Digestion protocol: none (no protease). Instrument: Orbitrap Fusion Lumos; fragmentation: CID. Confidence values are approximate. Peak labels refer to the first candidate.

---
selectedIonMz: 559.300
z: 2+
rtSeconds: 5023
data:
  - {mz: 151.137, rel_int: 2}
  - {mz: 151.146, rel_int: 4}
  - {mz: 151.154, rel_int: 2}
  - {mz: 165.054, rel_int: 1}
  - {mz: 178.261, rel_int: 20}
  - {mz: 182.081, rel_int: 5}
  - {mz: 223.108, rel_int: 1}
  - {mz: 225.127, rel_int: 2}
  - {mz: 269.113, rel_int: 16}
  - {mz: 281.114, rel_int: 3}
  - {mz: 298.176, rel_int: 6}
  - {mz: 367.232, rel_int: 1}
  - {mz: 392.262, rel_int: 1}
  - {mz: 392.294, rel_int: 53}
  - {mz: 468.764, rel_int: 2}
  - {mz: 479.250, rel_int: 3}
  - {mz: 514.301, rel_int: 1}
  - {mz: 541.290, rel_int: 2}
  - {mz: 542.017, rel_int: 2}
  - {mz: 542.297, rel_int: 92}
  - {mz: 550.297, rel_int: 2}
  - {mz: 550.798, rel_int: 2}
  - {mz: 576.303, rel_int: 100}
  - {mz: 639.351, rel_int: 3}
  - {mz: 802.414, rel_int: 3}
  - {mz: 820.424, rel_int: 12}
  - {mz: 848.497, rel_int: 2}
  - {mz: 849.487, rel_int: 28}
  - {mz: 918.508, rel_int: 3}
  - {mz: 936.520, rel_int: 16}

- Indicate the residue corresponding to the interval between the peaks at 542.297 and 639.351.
  For a gap of 97.054, the match is proline (P), with residue mass 97.053.

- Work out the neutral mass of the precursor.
  From (m/z − 1.00728) × 2 we get 1116.585 Da.

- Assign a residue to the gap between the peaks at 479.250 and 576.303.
  The step is 97.053; proline (P) has residue mass 97.053 and matches it.

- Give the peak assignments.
  y1	182.081
y2	269.113
b3	298.176
y4	479.250
a5	514.301
b5	542.297
precursor-H2O^2	550.297
precursor-H2O^2 M+1	550.798
y5	576.303
b6	639.351
y7-H2O	802.414
y7	820.424
b8	849.487
b9-H2O	918.508
b9	936.520

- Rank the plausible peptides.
  1. SPIPFPPLSY - 0.99

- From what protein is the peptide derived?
  Pre-mRNA-processing-splicing factor 8 (PRPF8, Q6P2Q9), residues 823 to 832.